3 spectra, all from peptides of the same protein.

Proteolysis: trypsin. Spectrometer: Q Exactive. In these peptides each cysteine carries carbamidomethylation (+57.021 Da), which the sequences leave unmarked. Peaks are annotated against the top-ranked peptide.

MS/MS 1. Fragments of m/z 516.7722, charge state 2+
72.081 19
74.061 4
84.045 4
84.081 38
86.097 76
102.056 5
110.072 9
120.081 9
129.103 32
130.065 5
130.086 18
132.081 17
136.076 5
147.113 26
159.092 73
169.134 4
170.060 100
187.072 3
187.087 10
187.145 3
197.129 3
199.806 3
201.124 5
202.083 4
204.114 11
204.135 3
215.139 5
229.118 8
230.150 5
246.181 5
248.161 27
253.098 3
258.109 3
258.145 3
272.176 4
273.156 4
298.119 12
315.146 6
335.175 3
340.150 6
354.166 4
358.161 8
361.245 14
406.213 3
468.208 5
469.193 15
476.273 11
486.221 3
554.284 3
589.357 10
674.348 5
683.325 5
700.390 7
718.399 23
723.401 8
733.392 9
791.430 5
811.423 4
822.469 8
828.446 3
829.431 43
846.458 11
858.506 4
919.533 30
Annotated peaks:
m/z 147.11: y1 +K
m/z 248.16: y2 +T
m/z 361.25: y3 +I
m/z 476.27: y4 +D
m/z 589.36: y5 +L
m/z 718.40: y6 +E
m/z 846.46: y7 +Q
m/z 315.15: b2 +WQ
m/z 129.10: y1-H2O
m/z 130.09: y1-NH3
m/z 230.15: y2-H2O
m/z 700.39: y6-H2O
m/z 828.45: y7-H2O
m/z 829.43: y7-NH3
m/z 298.12: b2-NH3
m/z 187.15: int(IT-CO)
m/z 197.13: int(IT-H2O)
m/z 201.12: int(LD-CO)
m/z 215.14: int(IT)
m/z 229.12: int(LD)
m/z 258.11: int(QE)
m/z 340.15: int(ELD-H2O)
m/z 358.16: int(ELD)
m/z 486.22: int(QELD)
m/z 74.06: Imm-T
m/z 84.05: Imm-E-H2O
m/z 84.08: Imm-K-NH3
m/z 86.10: Imm-L/I
m/z 102.06: Imm-E
m/z 159.09: Imm-W
Possible sequences:
1. WQELDITK | 99%

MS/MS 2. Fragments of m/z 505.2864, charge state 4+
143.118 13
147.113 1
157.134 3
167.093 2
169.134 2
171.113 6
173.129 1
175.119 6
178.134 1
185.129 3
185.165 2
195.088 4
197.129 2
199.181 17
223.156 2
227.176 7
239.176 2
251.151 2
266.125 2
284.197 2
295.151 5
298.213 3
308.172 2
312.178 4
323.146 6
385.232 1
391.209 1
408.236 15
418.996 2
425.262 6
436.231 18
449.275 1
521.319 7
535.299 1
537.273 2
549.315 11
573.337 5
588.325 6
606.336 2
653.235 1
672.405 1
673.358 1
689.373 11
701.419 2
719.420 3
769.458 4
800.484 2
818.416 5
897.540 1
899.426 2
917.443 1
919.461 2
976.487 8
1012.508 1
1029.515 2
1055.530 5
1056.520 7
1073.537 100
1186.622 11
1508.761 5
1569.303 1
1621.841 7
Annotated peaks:
m/z 175.12: y1 +R
m/z 312.18: y2 +H
m/z 425.26: y3 +L
m/z 588.33: y4 +Y
m/z 689.37: y5 +T
m/z 818.42: y6 +E
m/z 919.46: y7 +T
m/z 976.49: y8 +G
m/z 1073.54: y9 +P
m/z 537.27: y9(2+)
m/z 1186.62: y10 +L
m/z 1508.76: y14
m/z 1621.84: y15 +L
m/z 227.18: b2 +II
m/z 298.21: b3 +A
m/z 295.15: y2-NH3
m/z 408.24: y3-NH3
m/z 1055.53: y9-H2O
m/z 1056.52: y9-NH3
m/z 199.18: a2
m/z 143.12: int(AV-CO)
m/z 157.13: int(IA-CO)
m/z 167.09: int(GH-CO)
m/z 171.11: int(AV)
m/z 185.13: int(IA)
m/z 195.09: int(GH)
m/z 223.16: int(HL-CO)
m/z 251.15: int(HL)
m/z 266.13: int(AGH)
m/z 284.20: int(IAV)
m/z 308.17: int(GHL)
m/z 323.15: int(GAGH)
Possible sequences:
1. IIAVLGAGHLPGTETYLHR | 99%

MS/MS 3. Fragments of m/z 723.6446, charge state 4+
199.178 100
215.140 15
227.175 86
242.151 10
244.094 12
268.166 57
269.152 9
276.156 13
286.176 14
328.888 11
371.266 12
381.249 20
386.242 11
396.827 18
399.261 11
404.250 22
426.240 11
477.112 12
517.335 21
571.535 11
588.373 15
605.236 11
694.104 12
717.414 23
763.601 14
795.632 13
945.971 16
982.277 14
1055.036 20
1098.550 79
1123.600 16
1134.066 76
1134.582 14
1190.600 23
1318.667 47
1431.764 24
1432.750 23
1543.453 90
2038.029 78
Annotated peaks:
m/z 276.16: y2 +EK
m/z 404.25: y3 +K
m/z 517.34: y4 +L
m/z 588.37: y5 +A
m/z 717.41: y6 +E
m/z 1318.67: y11
m/z 1431.76: y12 +L
m/z 945.97: y16(2+)
m/z 2038.03: y17 +F
m/z 1055.04: y18(2+) +A
m/z 1098.55: y19(2+) +S
m/z 1134.07: y20(2+) +A
m/z 1190.60: y21(2+) +L
m/z 227.18: b2 +LL
m/z 399.26: b4 +AT
m/z 386.24: y3-H2O
m/z 286.18: y5-NH3(2+)
m/z 381.25: b4-H2O
m/z 199.18: a2
m/z 371.27: a4
m/z 215.14: int(TL)
Possible sequences:
1. LLATLLASAFSDEKLTEEEIEALKEK | 99%

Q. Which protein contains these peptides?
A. TraB family protein (FUT82_12285, A0A0B7GS19, Treponema phagedenis).

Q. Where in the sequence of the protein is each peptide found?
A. WQELDITK (61-68), LLATLLASAFSDEKLTEEEIEALKEK (143-168), IIAVLGAGHLPGTETYLHR (209-227).

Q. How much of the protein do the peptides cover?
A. 53 of its 392 residues (14%).